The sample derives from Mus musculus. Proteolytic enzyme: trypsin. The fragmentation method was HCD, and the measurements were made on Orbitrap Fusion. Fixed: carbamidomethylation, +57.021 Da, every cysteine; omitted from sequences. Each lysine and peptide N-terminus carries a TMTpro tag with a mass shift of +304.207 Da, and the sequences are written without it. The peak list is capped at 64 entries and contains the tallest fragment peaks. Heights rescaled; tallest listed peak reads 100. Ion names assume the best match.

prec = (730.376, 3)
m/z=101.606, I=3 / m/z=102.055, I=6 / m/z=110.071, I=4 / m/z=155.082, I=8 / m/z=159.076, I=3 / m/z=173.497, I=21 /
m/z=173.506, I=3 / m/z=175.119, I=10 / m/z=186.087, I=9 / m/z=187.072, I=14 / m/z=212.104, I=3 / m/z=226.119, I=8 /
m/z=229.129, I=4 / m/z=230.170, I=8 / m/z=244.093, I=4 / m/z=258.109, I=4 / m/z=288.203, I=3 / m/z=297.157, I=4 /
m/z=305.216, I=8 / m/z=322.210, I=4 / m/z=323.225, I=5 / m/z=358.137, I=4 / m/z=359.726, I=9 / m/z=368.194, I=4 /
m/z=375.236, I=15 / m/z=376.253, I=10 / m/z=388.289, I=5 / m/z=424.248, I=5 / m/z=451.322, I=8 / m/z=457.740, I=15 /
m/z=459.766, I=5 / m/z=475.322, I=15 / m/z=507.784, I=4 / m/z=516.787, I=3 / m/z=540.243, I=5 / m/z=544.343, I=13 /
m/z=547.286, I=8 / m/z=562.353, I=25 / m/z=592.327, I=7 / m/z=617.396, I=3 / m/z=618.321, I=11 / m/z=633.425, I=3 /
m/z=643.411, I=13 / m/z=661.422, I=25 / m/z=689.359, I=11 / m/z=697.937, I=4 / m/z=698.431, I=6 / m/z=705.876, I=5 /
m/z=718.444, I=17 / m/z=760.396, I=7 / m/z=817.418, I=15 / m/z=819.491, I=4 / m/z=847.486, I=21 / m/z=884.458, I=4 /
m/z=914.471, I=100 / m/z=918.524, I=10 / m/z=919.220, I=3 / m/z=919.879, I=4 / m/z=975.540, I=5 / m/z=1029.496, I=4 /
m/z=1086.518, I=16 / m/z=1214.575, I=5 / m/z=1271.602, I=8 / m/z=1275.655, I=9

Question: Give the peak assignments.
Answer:
| m/z | ion |
|---|---|
| 102.055 | imm. E |
| 155.082 | internal PG |
| 159.076 | internal GE-28 |
| 175.119 | y1 |
| 186.087 | internal AGG |
| 187.072 | internal GE |
| 226.119 | internal PGA |
| 244.093 | internal AGD |
| 258.109 | internal GEA |
| 288.203 | y2 |
| 297.157 | internal PGAA |
| 305.216 | cleaved tag |
| 368.194 | internal PGAAA |
| 375.236 | y3 |
| 376.253 | b1 |
| 457.740 | y10^2 |
| 475.322 | b2 |
| 544.343 | b3-18 |
| 547.286 | y5 |
| 562.353 | b3 |
| 618.321 | y6 |
| 633.425 | a4 |
| 643.411 | b4-18 |
| 661.422 | b4 |
| 689.359 | y7 |
| 718.444 | b5 |
| 760.396 | y8 |
| 817.418 | y9 |
| 819.491 | a6 |
| 847.486 | b6 |
| 914.471 | y10 |
| 918.524 | b7 |
| 975.540 | b8 |
| 1029.496 | y11 |
| 1086.518 | y12 |
| 1214.575 | y14 |
| 1271.602 | y15 |
| 1275.655 | b12 |

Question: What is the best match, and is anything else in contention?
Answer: AVSVGEAGGAGDPGAAAGDSLR
Certainty: 99%

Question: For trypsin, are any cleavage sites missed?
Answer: No missed sites.

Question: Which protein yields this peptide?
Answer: Nonsense-mediated mRNA decay factor SMG8 (Smg8, Q8VE18), residues 96 to 117.

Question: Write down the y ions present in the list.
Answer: y1, y2, y3, y5, y6, y7, y8, y9, y10, y11, y12, y14 and y15.